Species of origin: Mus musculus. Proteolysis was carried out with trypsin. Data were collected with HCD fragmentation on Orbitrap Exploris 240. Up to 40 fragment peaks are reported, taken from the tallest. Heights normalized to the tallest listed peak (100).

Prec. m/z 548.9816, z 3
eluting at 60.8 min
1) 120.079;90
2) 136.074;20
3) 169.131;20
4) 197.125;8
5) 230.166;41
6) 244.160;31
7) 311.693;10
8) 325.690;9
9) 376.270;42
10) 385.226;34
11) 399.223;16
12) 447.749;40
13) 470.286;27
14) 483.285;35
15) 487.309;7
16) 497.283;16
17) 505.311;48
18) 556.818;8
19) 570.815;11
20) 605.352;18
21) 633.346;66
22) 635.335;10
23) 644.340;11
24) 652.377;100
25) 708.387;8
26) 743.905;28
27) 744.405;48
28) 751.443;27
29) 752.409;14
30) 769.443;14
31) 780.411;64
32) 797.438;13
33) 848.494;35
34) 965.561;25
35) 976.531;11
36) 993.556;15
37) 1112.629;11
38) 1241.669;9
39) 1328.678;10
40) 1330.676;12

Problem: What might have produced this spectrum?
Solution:
#1 [TMT6plex]-TRYFPVFEK[TMT6plex] | 99%

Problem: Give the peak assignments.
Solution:
| m/z | ion |
|---|---|
| 376.270 | y1 |
| 505.311 | y2 |
| 652.377 | y3 |
| 751.443 | y4 |
| 848.494 | y5 |
| 487.309 | b2 |
| 244.160 | b2++ |
| 325.690 | b3++ |
| 797.438 | b4 |
| 399.223 | b4++ |
| 447.749 | b5++ |
| 993.556 | b6 |
| 497.283 | b6++ |
| 570.815 | b7++ |
| 635.335 | b8++ |
| 470.286 | b2-NH3 |
| 633.346 | b3-NH3 |
| 780.411 | b4-NH3 |
| 976.531 | b6-NH3 |
| 769.443 | a4 |
| 965.561 | a6 |
| 169.131 | internal PV-CO |
| 197.125 | internal PV |
| 120.079 | imm(F) |
| 136.074 | imm(Y) |
| 230.166 | whole tag |

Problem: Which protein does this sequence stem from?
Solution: Glutathione S-transferase A4 (Gsta4, P24472), residues 130 to 138.

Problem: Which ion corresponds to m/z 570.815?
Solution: The signal at m/z 570.815 corresponds to b7++, namely the first 7 residues (TRYFPVF), charge 2+.

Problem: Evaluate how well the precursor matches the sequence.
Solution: m/z (calc) = 548.9886; error = -12.8 ppm.

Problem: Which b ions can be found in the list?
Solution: b2, b3, b4, b5, b6, b7 and b8.